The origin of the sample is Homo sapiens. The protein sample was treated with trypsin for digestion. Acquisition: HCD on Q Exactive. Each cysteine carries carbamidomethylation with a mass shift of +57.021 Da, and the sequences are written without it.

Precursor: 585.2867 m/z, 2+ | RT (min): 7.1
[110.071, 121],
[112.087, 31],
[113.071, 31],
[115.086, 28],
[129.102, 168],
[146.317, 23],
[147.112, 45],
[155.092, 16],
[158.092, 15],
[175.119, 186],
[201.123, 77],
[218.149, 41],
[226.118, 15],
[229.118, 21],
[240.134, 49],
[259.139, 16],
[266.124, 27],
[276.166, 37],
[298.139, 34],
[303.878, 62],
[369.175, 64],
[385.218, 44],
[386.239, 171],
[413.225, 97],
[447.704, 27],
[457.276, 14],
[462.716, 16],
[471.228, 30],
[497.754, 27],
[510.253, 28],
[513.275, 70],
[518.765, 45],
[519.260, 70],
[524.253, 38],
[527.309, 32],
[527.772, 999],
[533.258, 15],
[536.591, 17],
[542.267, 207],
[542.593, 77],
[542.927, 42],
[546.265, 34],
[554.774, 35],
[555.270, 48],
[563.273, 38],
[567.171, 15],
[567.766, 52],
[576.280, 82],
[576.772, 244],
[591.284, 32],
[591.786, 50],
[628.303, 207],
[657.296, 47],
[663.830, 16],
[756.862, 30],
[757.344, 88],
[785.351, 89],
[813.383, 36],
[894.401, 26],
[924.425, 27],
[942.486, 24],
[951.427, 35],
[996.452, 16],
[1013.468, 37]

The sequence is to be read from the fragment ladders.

The precursor is at m/z 585.2867, its charge is 2+, and its neutral mass is 1168.559 Da.

The y-ion series, read from the C-terminus, with a start of 19.018 (water plus a proton):
y1 175.119: +156.101 = R
y2 276.166: +101.047 = T
y3 413.225: +137.059 = H
y4 542.267: +129.042 = E
y5 657.296: +115.029 = D
y6 785.351: +128.055 = Q
From the last y ion to the intact peptide (MH+): 384.22 = residues not identified by this step

The b ladder begins at 1.007 (a proton) and is read from the N-terminus:
b2 229.118: +228.111 = possibly D + L/I, or E + V, or M + P (order not shown)
b3 385.218: +156.100 = R
b4 513.275: +128.057 = Q
b5 628.303: +115.028 = D
b6 757.344: +129.041 = E
b7 894.401: +137.057 = H
Interval from the last b ion to the full peptide (MH+ less H2O): 257.15 = possibly E + K, or R + T (order not shown)

Result: [228.111]RQDEHTR, incomplete where a mass is shown.

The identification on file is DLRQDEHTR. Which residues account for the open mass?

228.111: DL, 228.111 by calculation
Its calculated mass is 1168.558 Da, and the precursor gives 1168.559.

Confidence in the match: confident
Marked peaks: 527.77 (y8 2+), 576.77 (precursor-NH3 2+), 628.30 (b5), 542.27 (y4), 175.12 (y1), 110.07 (imm H), 413.23 (y3), 785.35 (y6), 757.34 (b6), 576.28 (precursor-H2O 2+), 201.12 (a2), 513.28 (b4), 519.26 (y8-NH3 2+), 657.30 (y5), 518.77 (y8-H2O 2+), 385.22 (b3), 524.25 (y4-H2O), 276.17 (y2), 112.09 (imm R-NH3), 471.23 (y7 2+), 924.43 (y7-NH3), 447.70 (b7 2+), 894.40 (b7), 229.12 (b2), 462.72 (y7-NH3 2+), 259.14 (y2-NH3), 158.09 (y1-NH3)